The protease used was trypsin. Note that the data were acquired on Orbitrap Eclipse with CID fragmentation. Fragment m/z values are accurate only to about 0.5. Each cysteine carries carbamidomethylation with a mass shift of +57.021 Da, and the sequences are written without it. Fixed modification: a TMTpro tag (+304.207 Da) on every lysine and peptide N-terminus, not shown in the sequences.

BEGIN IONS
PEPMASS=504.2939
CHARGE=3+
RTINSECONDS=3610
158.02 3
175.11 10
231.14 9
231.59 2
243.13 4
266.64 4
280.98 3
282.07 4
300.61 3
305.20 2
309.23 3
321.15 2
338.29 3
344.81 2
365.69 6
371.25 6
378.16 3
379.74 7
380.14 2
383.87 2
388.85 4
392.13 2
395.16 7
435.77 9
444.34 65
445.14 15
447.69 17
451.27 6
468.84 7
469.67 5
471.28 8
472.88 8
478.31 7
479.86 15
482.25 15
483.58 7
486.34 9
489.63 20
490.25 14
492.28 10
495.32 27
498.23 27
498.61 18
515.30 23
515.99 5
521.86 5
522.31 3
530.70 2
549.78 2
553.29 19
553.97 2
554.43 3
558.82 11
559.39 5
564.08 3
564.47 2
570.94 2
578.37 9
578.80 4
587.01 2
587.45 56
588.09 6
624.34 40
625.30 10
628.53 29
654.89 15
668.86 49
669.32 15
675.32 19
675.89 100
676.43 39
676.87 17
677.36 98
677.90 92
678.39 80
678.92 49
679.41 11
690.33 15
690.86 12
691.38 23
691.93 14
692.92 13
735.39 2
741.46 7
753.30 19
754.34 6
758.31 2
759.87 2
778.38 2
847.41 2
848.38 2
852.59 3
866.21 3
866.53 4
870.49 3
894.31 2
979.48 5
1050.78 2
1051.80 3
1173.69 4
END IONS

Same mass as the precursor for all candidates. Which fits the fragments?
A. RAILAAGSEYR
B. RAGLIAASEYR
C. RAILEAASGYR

C fits best.

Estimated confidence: high
Peak labels:
- 175.11: y1
- 338.29: y2
- 395.16: y3
- 482.25: y4
- 553.29: y5
- 624.34: y6
- 753.30: y7
- 866.53: y8
- 979.48: y9
- 490.25: y9++
- 231.14: b1++
- 444.34: b5++
- 479.86: b6++
- 558.82: b8++
- 1173.69: b9
- 587.45: b9++
- 668.86: b10++
- 378.16: y3-NH3
- 628.53: b3-NH3
- 741.46: b4-NH3
- 578.37: b9-H2O++
- 435.77: b5-NH3++ or b5-H2O++
- 515.30: b7++ or b2-NH3
- 498.61: p-H2O+++
- 625.30: y6 isotope
- 754.34: y7 isotope